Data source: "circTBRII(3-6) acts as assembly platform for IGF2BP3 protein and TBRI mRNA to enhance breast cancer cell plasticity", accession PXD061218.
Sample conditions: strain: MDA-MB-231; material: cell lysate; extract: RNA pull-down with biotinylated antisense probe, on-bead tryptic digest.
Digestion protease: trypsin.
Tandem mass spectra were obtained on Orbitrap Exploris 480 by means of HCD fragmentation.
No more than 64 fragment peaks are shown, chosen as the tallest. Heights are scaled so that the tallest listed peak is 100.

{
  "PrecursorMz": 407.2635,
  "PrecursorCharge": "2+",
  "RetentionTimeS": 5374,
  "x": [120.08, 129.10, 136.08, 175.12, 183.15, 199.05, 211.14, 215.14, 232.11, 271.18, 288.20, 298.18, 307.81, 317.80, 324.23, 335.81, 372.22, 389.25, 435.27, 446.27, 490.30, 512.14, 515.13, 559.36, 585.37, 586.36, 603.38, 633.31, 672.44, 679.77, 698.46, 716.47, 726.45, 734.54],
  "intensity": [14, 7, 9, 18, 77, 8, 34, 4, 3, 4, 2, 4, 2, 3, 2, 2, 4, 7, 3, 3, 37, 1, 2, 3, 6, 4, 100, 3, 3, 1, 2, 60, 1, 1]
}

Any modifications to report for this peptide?
No, nothing to report.

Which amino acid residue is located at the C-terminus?
Residue: arginine (R).

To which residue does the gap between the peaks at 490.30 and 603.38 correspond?
They sit 113.08 apart, and that matches leucine or isoleucine (L/I) (residue mass 113.08).

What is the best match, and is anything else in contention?
PLLTTIR
Probability correct: 99%

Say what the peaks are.
175.12 [y1+] | 288.20 [y2+] | 389.25 [y3+] | 490.30 [y4+] | 603.38 [y5+] | 716.47 [y6+] | 211.14 [b2+] | 324.23 [b3+] | 271.18 [y2-NH3+] | 372.22 [y3-NH3+] | 585.37 [y5-H2O+] | 586.36 [y5-NH3+] | 698.46 [y6-H2O+] | 183.15 [a2+] | 215.14 [internal-LT]

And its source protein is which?
WD repeat-containing protein 76 (WDR76, Q9H967), residues 533 to 539; it is shared, with other genes numbering 1.

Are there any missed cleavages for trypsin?
None present.

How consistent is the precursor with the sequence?
The error is +0.6 ppm relative to the theoretical m/z of 407.2633.